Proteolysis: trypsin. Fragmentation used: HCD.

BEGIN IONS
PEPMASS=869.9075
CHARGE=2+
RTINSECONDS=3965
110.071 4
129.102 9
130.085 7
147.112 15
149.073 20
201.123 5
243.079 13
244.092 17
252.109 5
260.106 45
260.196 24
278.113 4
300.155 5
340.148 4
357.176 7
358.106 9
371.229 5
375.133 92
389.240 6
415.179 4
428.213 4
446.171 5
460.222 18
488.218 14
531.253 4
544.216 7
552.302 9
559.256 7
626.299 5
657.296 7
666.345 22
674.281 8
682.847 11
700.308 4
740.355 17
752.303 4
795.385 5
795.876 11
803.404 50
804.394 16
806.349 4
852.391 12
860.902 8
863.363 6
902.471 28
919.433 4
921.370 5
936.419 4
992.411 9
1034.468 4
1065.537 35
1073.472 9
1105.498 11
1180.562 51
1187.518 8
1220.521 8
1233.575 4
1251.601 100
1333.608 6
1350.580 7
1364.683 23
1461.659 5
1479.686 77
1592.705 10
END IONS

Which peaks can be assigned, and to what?
* 110.07 = imm. H
* 129.10 = y1-H2O
* 130.09 = y1-NH3
* 147.11 = y1
* 243.08 = b2-NH3
* 244.09 = QD internal
* 252.11 = HN internal
* 260.11 = b2
* 260.20 = y2
* 278.11 = NY internal
* 300.16 = DIA internal
* 357.18 = QDI internal
* 358.11 = b3-NH3
* 371.23 = y3-H2O
* 375.13 = b3
* 389.24 = y3
* 428.21 = QDIA internal
* 460.22 = a4
* 488.22 = b4
* 544.22 = HNYE internal
* 552.30 = y4
* 559.26 = b5
* 626.30 = y10^2
* 666.35 = y5
* 674.28 = b6
* 682.85 = y11^2
* 740.36 = y12^2
* 795.39 = y13-H2O^2
* 795.88 = y13-NH3^2
* 803.40 = y6
* 804.39 = y13^2
* 860.90 = prec-H2O^2
* 902.47 = y7
* 936.42 = b8
* 1065.54 = y8
* 1073.47 = b9
* 1180.56 = y9
* 1187.52 = b10
* 1251.60 = y10
* 1350.58 = b11
* 1364.68 = y11
* 1592.71 = b13

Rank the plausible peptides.
MQDIADYVHNYEIK
Probability: 99%